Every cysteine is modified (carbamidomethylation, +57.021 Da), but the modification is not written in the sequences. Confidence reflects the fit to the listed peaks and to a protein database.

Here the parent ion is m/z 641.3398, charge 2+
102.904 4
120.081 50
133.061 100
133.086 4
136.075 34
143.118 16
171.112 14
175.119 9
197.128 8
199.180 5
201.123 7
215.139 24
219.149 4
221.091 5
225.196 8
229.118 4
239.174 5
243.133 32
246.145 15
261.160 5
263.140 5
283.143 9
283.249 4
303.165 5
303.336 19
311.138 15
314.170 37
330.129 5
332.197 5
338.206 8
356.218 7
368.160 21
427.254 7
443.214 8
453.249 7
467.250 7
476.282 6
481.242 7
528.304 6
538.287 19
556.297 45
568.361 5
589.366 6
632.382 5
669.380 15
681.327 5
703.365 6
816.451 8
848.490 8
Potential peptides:
* EIIEAIFYGIN (99%)
Modified residues: none
Chemical formula: C61H92N12O18
Theoretical neutral mass: 1280.6653 Da
Matched intensity: 78%
Peptide ends: one end was not made by the enzyme
Residues the ladder does not order: E1-I2, E4-A5
Assignments:
imm. F 120.081
y_1 133.061
imm. Y 136.075
int GI-CO 143.118
int GI 171.112
a_2 215.139
int YG 221.091
y_2-NH3 229.118
b_2 243.133
y_2 246.145
int IF 261.160
int FY-CO 283.143
y_3 303.165
int FY 311.138
int IEA 314.170
int AIF 332.197
b_3-H2O 338.206
b_3 356.218
int FYG 368.160
int IIEA 427.254
b_4-H2O 467.250
int IFYG 481.242
a_5 528.304
b_5-H2O 538.287
b_5 556.297
b_6 669.380
b_7 816.451

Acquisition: The proteins were cleaved with trypsin. Acquisition instrument: Q Exactive HF.